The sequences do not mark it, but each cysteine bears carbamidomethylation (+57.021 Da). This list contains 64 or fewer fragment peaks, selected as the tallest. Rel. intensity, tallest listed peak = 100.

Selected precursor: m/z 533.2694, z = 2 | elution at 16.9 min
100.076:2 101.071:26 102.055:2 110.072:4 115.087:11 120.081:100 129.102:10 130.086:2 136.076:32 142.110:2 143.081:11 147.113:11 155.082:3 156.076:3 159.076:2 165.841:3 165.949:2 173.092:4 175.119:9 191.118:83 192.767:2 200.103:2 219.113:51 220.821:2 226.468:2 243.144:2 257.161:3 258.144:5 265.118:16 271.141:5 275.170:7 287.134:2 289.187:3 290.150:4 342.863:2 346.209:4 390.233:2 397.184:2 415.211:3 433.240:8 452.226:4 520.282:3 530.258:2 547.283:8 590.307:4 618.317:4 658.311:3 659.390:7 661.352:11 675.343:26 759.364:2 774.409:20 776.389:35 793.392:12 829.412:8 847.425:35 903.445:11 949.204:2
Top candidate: AFATGANSAQK
Confidence: 99%
Mods: none
Chemical formula: C45H72N14O16
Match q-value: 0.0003
Protein match: 5-methyltetrahydropteroyltriglutamate--homocysteine methyltransferase (metE, A0AAP4DIA7)
Organism: Bacillus amyloliquefaciens
Measured neutral mass: 1064.524 Da
Peak assignments:
imm(F)	120.081
a2	191.118
b2	219.113
y9	847.425
y8	776.389
imm(Q)	101.071
y7	675.343
y1	147.113
y1-H2O	129.102
y9-H2O	829.412
y5	547.283
y4	433.240
y2	275.170
y2-NH3	258.144
internal-AT	173.092
y6	618.317
b3	290.150
y3	346.209
y9-H2O++	415.211
y2-H2O	257.161
internal-AT-H2O	155.082
y7-NH3	658.311
internal-TG	159.076
internal-AQ	200.103
y1-NH3	130.086
y8-NH3	759.364
y5-NH3	530.258
internal-SAQ	287.134

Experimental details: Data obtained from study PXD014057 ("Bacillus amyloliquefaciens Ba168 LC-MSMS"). The sample was taken from Bacillus amyloliquefaciens. Culture supernatant proteins precipitated with ammonium sulfate, FASP digestion with trypsin, C18 desalting; nanoLC-MS/MS on C18 (60 min gradient) with Q Exactive, positive mode, data-dependent top10 HCD. Sample conditions: strain: Ba168 (CGMCC 6462); material: culture supernatant proteins; medium: inorganic nitrogen medium (glucose, ammonium sulfate); time: 72 h; extract: ammonium sulfate precipitate, tryptic digest. The proteins underwent trypsin digestion. The instrument was Q Exactive.